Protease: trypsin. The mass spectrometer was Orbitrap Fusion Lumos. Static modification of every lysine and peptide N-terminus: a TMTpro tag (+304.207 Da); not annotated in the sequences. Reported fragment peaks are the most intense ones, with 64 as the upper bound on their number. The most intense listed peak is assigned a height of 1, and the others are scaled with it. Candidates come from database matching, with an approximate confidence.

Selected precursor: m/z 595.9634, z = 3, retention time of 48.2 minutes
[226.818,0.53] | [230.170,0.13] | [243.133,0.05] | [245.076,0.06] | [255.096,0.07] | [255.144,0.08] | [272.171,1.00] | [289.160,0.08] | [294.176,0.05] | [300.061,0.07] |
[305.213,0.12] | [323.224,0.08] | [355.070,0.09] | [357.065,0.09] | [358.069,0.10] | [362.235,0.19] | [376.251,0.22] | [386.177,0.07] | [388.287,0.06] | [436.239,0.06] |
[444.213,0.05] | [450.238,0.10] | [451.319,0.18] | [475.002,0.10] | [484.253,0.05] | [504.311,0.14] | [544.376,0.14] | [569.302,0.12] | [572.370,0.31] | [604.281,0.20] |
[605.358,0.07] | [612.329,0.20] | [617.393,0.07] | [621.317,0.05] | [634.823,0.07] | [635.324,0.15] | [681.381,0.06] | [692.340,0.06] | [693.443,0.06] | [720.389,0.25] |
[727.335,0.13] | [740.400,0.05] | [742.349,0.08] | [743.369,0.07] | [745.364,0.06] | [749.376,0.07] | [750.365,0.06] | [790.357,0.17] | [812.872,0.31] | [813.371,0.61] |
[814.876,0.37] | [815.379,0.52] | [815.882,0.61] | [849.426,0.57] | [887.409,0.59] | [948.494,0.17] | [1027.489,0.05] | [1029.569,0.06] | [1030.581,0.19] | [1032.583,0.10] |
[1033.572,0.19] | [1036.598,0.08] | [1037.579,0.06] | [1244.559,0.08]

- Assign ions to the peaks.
  - y7, 887.409
- b3, 612.329
- y5, 604.281
- b1, 362.235
- y6, 790.357
- b8++, 635.324
- intact tag, 305.213
- b5++, 450.238
- y10-NH3, 1244.559
- y2, 289.160
- b4, 743.369
- y3-NH3, 386.177
- b9++, 692.340
- y7++, 444.213

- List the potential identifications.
  1) GYSMRPWSNNNR | 99%
Apparently also in the isolation window: AQTDEVLENPDPR, charge 3, m/z 596.64; its peaks: y2 272.171, y4 484.253, b2 504.311, b3 605.358, y6 727.335, b5 849.426, b6 948.494